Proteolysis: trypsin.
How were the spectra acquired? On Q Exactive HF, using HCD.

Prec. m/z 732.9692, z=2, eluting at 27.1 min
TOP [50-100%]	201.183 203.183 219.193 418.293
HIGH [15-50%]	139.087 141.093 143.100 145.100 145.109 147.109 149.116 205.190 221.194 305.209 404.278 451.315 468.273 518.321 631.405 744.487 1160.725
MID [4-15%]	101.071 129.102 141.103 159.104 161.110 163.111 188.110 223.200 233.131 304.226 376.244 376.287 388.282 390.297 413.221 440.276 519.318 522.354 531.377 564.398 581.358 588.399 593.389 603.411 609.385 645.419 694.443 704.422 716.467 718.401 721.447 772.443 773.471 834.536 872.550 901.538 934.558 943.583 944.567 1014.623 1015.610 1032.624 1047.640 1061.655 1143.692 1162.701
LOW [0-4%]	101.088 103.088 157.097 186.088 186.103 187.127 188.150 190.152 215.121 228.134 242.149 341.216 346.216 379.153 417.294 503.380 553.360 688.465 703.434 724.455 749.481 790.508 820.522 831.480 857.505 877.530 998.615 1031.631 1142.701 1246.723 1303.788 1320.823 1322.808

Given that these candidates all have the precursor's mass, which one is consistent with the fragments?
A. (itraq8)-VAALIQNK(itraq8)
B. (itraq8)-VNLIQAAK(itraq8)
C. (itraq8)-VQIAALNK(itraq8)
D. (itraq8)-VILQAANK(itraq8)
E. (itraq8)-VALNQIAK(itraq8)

(B)
Series b and y, matched ions: 4 for A, 13 for B, 8 for C, 4 for D and 8 for E.

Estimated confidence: 0.99
Ion assignments: immonium Q (101.071) | cleaved tag (305.209) | internal NLI (341.216) | a(1) (376.287) | b(1) (404.278) | y(1) (451.315) | b(2) (518.321) | y(2) (522.354) | y(3) (593.389) | a(3) (603.411) | b(3) (631.405) | y(4)-H2O (703.434) | y(4)-NH3 (704.422) | y(4) (721.447) | p-NH3 2+ (724.455) | b(4) (744.487) | y(5) (834.536) | b(5) (872.550) | b(6) (943.583) | b(7) (1014.623) | y(7) (1061.655)